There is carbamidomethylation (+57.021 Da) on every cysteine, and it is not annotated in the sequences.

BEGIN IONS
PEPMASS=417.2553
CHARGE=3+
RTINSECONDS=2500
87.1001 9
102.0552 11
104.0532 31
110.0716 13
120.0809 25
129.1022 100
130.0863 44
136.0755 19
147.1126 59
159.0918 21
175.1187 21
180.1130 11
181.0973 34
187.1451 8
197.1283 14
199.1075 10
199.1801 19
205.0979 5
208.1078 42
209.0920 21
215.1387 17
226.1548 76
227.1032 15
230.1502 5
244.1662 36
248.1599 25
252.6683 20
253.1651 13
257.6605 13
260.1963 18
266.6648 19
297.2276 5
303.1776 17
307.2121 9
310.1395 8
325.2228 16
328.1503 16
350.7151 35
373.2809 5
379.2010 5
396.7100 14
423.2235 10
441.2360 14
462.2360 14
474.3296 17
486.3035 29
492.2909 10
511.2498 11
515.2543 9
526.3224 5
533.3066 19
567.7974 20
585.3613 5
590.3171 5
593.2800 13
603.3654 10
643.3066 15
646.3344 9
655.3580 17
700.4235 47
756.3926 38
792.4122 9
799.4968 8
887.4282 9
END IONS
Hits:
#1 QPPKVPETLLK	99%
Mods: none | Calculated monoisotopic mass: 1248.7442 Da | Mass error: -0.1 ppm | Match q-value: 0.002 | Residues the ladder does not order: Q1-K4
Labelled peaks:
| m/z | ion |
|---|---|
| 147.1126 | y1 |
| 260.1963 | y2 |
| 373.2809 | y3 |
| 187.1451 | y3^2 |
| 474.3296 | y4 |
| 603.3654 | y5 |
| 700.4235 | y6 |
| 350.7151 | y6^2 |
| 799.4968 | y7 |
| 129.1022 | y1-H2O |
| 130.0863 | y1-NH3 |
| 585.3613 | y5-H2O |
| 208.1078 | b2-H2O |
| 209.0920 | b2-NH3 |
| 533.3066 | b5-NH3 |
| 266.6648 | b5-H2O^2 |
| 310.1395 | internal PET-H2O |
| 325.2228 | internal PKV |
| 328.1503 | internal PET |
| 441.2360 | internal PETL |
| 102.0552 | E immonium |

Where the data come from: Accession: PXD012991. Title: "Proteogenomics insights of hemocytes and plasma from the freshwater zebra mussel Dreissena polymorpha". Sample organism: Dreissena polymorpha. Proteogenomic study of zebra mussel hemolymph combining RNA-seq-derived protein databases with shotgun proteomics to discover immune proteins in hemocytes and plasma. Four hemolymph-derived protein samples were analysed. Enzyme used for proteolysis: trypsin. The measurements were made on Q Exactive.